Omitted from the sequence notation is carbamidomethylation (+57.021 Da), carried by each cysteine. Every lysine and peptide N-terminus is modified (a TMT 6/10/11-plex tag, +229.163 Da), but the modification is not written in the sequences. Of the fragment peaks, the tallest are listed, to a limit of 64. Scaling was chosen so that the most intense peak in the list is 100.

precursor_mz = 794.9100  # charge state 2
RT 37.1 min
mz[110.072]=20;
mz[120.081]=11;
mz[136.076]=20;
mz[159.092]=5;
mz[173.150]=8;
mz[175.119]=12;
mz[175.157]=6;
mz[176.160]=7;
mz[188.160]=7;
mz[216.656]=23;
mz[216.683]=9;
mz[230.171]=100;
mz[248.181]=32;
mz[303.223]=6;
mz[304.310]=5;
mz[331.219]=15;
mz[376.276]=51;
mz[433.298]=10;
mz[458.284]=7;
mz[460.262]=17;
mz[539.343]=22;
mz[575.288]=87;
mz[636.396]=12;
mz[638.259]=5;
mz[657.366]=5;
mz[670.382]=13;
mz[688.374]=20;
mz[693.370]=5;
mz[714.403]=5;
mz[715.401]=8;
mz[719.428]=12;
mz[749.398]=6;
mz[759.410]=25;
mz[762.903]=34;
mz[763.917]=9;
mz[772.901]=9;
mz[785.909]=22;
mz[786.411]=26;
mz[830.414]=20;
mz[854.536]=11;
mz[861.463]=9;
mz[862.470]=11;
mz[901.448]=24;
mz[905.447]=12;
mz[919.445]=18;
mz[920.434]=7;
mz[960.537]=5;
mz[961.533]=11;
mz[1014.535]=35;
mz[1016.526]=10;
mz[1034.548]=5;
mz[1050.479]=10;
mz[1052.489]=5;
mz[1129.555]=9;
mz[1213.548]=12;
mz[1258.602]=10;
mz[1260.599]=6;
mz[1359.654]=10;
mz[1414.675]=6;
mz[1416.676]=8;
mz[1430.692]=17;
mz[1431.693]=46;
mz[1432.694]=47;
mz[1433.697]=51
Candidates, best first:
#1 TEDLACMYK (high, 99%)
Modifications: only the fixed ones; Calculated monoisotopic mass: 1587.8042 Da; Backbone bonds with an ion: 8 of 8; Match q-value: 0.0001; From protein: Cullin-3 (Cul3, B5DF89); Position in protein: 293-301; Organism: Rattus norvegicus; Observed mass: 1587.805 Da; Stretches of unproven order: none
Ions assigned: {"376.276": "y1", "539.343": "y2", "670.382": "y3", "830.414": "y4", "901.448": "y5", "1014.535": "y6", "1129.555": "y7", "1258.602": "y8", "331.219": "b1", "460.262": "b2", "575.288": "b3", "688.374": "b4", "759.410": "b5", "919.445": "b6", "1050.479": "b7", "1213.548": "b8", "303.223": "a1", "785.909": "parent-H2O++", "136.076": "imm Y", "230.171": "whole tag", "786.411": "parent-H2O++ iso1"}

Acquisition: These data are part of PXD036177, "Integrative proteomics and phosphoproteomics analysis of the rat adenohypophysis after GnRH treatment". Sample organism: Rattus norvegicus. Sample conditions: material: adenohypophysis; multiplexed conditions: negative control and GnRH (gonadorelin) treated. Enzymatic digestion was performed using trypsin. Instrument used: Q Exactive HF. Fragmentation used: HCD.